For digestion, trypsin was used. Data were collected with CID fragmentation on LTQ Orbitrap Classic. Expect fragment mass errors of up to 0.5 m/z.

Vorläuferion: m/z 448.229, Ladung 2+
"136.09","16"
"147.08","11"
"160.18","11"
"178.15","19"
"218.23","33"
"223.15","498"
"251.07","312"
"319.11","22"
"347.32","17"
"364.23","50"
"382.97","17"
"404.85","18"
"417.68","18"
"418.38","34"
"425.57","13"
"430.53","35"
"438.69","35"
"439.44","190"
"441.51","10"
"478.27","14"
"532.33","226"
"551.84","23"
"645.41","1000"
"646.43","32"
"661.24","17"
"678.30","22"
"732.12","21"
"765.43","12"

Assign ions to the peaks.
136.09 Y immonium | 218.23 y2 | 223.15 a2 | 251.07 b2 | 364.23 b3 | 418.38 y4 | 439.44 precursor-H2O^2 | 478.27 b4 | 532.33 y5 | 645.41 y6 | 646.43 y6 M+1 | 678.30 b6

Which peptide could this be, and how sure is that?
SYLNAEAK
Conf.: 0.99

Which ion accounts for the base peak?
The peak at m/z 645.41 belongs to y6, i.e. the last 6 residues (LNAEAK), charge 1+.

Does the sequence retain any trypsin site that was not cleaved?
None present.

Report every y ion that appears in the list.
y2, y4, y5 and y6.

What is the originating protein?
Uncharacterized protein (ERS852557_03837, A0A174VRU1), residues 145 to 152 (shared; other genes: 2).